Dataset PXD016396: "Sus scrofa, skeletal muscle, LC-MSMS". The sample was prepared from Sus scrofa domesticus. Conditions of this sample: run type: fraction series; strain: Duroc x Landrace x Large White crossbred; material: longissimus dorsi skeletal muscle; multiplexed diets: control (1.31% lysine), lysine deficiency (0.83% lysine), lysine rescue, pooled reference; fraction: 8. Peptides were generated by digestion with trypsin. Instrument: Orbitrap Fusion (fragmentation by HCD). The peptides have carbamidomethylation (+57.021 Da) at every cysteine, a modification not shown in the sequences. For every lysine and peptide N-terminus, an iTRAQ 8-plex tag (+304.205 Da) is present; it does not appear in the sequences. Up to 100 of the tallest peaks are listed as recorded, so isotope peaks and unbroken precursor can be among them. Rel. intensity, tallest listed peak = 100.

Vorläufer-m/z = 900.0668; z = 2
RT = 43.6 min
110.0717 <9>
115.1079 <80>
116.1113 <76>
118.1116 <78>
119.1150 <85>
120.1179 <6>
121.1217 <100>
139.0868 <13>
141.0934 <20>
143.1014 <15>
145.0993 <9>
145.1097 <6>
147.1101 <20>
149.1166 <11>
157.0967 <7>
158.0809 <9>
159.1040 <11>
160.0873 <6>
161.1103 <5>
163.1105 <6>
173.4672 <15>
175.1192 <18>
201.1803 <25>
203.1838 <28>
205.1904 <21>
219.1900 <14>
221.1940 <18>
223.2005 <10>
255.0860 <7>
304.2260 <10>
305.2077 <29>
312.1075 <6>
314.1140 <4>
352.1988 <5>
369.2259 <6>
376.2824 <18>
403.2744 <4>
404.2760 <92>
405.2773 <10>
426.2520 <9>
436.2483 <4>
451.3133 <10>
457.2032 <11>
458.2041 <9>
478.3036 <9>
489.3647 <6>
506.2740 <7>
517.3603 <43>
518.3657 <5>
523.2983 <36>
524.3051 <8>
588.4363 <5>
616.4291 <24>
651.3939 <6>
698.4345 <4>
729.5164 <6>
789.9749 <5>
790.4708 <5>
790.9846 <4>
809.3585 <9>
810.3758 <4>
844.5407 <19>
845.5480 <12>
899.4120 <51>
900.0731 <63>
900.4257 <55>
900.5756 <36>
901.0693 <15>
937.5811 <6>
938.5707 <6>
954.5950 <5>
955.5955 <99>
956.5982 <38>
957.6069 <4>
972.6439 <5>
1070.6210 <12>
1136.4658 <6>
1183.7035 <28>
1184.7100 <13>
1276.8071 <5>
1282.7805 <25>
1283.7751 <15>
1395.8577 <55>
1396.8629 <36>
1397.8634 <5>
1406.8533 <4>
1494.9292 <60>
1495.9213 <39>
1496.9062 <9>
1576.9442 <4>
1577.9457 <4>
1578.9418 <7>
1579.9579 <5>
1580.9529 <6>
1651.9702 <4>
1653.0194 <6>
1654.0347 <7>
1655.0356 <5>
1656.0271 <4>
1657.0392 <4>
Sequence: VLVLDKPGPPR, 0.99
PTMs: only the fixed ones
Elemental formula: C69[13C]14H143N21[15N]2O20
Theoretical neutral mass: 1798.1290 Da
Share of listed intensity explained: 63%
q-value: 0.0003
Precursor neutral mass: 1798.119 Da
Stretches of unproven order: none
Fragment annotation: y1 175.1192, y3 369.2259, y4 426.2520, y5 523.2983, y6 955.5955, y6++ 478.3036, y7 1070.6210, y8 1183.7035, y9 1282.7805, y10 1395.8577, y10++ 698.4345, b1 404.2760, b2 517.3603, b3 616.4291, b4 729.5164, b5 844.5407, y3-NH3 352.1988, y5-NH3 506.2740, y6-NH3 938.5707, a1 376.2824, a2 489.3647, a3 588.4363, precursor++ 900.0731, reporter ion 115.1079, reporter ion 116.1113, reporter ion 118.1116, reporter ion 119.1150, reporter ion 120.1179, reporter ion 121.1217, b1 iso1 405.2773, b2 iso1 518.3657, y5 iso1 524.3051, b5 iso1 845.5480, precursor++ iso1 900.5756, precursor++ iso2 901.0693, y6 iso1 956.5982, y6 iso2 957.6069, y8 iso1 1184.7100, y9 iso1 1283.7751, y10 iso1 1396.8629, y10 iso2 1397.8634